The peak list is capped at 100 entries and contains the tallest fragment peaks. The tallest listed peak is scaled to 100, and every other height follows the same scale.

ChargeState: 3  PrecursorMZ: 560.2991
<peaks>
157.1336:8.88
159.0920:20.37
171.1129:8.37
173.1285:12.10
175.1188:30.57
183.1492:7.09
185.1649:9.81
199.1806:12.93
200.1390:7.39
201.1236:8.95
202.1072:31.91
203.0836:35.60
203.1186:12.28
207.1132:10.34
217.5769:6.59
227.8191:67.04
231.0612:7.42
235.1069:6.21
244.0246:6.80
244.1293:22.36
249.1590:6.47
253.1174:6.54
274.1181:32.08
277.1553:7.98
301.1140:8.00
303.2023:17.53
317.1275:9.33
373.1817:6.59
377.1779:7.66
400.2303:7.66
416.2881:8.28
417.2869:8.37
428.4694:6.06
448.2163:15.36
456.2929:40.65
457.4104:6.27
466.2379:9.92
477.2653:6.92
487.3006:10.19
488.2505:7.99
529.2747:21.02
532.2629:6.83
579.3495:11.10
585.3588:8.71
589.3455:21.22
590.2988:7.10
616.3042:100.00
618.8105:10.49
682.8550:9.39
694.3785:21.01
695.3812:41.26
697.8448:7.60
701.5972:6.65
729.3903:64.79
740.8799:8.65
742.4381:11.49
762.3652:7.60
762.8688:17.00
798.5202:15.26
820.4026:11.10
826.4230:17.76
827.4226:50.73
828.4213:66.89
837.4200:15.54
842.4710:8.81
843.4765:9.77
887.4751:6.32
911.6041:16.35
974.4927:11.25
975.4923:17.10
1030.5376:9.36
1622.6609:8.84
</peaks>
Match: LKDMVSYLLSERPQ (confident)
PTMs: none; Formula: C74H123N19O23S; Calculated mass: 1677.8760 Da; Precursor mass error: -0.3 ppm; Cleavages seen: 7 of 13; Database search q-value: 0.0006; Observed mass: 1677.875 Da
Ions assigned:
mz,ion
616.3042,y5
729.3903,y6
244.1293,y2
529.2747,y4
837.4200,b7
820.4026,b7-NH3
842.4710,y7
488.2505,b4
400.2303,y3
373.1817,SER internal
Apparently also in the isolation window: GSFMDYIGVK, charge 2, m/z 558.77; its peaks: y3 303.2023, y4 416.2881, y5 579.3495, y6 694.3785

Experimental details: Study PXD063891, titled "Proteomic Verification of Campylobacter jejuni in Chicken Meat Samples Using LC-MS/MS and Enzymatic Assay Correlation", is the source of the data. Sample conditions: material: bacterial colonies isolated from retail chicken meat; medium: selective agar, microaerobic, 37 °C; extract: whole-cell lysate, in-gel trypsin digest. The sample was digested using trypsin. The instrument in this experiment was Orbitrap Exploris 240.